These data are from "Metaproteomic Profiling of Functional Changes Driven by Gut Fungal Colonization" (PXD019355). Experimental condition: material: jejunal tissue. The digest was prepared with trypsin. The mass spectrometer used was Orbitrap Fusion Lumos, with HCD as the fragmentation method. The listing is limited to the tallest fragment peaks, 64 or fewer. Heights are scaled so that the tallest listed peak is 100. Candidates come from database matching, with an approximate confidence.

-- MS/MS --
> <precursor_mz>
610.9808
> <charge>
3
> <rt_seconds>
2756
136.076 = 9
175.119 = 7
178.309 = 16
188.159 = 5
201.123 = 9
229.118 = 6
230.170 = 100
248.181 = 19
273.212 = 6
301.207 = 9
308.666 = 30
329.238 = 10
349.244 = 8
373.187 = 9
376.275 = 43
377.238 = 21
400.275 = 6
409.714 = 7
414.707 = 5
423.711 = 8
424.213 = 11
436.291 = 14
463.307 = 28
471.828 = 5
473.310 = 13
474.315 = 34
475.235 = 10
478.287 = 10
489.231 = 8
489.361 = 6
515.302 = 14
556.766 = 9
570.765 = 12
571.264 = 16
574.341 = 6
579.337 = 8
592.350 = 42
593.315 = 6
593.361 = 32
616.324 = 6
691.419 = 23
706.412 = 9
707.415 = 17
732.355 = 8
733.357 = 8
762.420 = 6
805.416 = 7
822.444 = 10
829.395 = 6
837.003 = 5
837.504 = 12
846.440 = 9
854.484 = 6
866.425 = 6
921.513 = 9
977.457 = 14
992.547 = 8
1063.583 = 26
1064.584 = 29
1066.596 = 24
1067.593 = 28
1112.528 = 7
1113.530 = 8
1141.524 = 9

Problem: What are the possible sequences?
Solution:
1. [+229.1629]-RDDETMYVESK[+229.1629], probability 0.99

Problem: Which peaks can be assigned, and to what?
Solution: y1 376.28; y2 463.31; y3 592.35; y4 691.42; y5 854.48; b3 616.32; b3^2+ 308.67; b4^2+ 373.19; b5^2+ 423.71; b6 977.46; b6^2+ 489.23; b7^2+ 570.77; y3-H2O 574.34; b5-NH3 829.40; b5-H2O^2+ 414.71; Imm-Y 136.08; whole tag 230.17; b7^2+ isotope 571.26